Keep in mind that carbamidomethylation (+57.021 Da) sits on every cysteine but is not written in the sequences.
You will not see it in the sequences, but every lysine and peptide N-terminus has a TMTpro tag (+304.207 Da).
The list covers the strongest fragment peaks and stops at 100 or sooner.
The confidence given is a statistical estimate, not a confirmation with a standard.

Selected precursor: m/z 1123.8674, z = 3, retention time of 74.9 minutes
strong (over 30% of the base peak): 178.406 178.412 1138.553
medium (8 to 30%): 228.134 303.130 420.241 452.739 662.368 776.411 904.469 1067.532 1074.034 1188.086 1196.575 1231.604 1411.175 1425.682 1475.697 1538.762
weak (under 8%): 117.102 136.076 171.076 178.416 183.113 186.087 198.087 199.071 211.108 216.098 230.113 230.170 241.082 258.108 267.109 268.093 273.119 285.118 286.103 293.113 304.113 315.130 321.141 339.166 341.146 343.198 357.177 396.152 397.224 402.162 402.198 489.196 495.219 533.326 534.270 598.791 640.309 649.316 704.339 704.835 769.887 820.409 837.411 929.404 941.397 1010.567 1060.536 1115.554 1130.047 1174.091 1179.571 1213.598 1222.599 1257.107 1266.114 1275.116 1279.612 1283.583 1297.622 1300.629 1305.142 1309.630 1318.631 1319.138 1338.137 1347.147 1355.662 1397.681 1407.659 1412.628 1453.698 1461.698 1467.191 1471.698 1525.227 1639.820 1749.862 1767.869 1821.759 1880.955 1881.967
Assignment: DIENQYETQITQIEHEVSSSGQEVQSS [99%]
PTMs: only the fixed ones
Calculated mass: 3368.5817 Da
Matched intensity: 57%
Cleavages seen: 23 of 26
From protein: Keratin, type I cytoskeletal 9 (KRT9, P35527)
Observed mass: 3368.580 Da
Specificity: one end was not made by the enzyme
Residues whose order the peaks leave open: E14-H15, Q25-S27
Fragment matches: 136.076: imm. Y, 186.087: internal GQ, 198.087: internal QS-H2O, 216.098: internal QS, 228.134: internal VQ, 230.113: internal TQ, 258.108: internal QE, 267.109: internal EH, 273.119: internal SGQ, 293.113: internal YE, 303.130: y3-H2O, 304.113: y3-NH3, 315.130: internal GQE, 321.141: y3, 339.166: internal IEN-H2O, 343.198: internal TQI, 357.177: internal IEN, 396.152: internal EHE, 402.162: internal SGQE, 402.198: y4-H2O, 420.241: b1, 495.219: internal EHEV, 533.326: b2, 662.368: b3, 776.411: b4, 904.469: b5, 1067.532: b6, 1074.034: b15²⁺, 1130.047: b16-NH3²⁺, 1138.553: b16²⁺, 1188.086: b17²⁺, 1196.575: b7, 1222.599: b18-H2O²⁺, 1231.604: b18²⁺, 1266.114: b19-H2O²⁺, 1275.116: b19²⁺, 1279.612: b8-H2O, 1297.622: b8, 1309.630: b20-H2O²⁺, 1318.631: b20²⁺, 1319.138: b20²⁺ M+1, 1338.137: b21-H2O²⁺, 1347.147: b21²⁺, 1397.681: a9, 1407.659: b9-H2O, 1411.175: b22²⁺, 1425.682: b9, 1467.191: b23-NH3²⁺, 1475.697: b23²⁺, 1525.227: b24²⁺, 1538.762: b10, 1639.820: b11, 1749.862: b12-H2O, 1767.869: b12, 1880.955: b13, 1881.967: b13 M+1

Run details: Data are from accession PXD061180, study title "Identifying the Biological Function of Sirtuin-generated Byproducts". Sample origin: Homo sapiens. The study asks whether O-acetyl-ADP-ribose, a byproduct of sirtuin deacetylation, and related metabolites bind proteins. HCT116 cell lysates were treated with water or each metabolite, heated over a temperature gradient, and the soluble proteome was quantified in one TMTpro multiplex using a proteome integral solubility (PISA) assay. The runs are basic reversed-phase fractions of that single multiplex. The sample: strain: HCT116; material: cell lysate; extract: soluble fraction after 48-58 °C heat gradient; multiplexed treatments: water control, O-acetyl-ADP-ribose, ADP-ribose, nicotinamide, NAD, AMP (1 mM each). Protease for the digest: trypsin. Instrument: Orbitrap Fusion Lumos (fragmentation by HCD).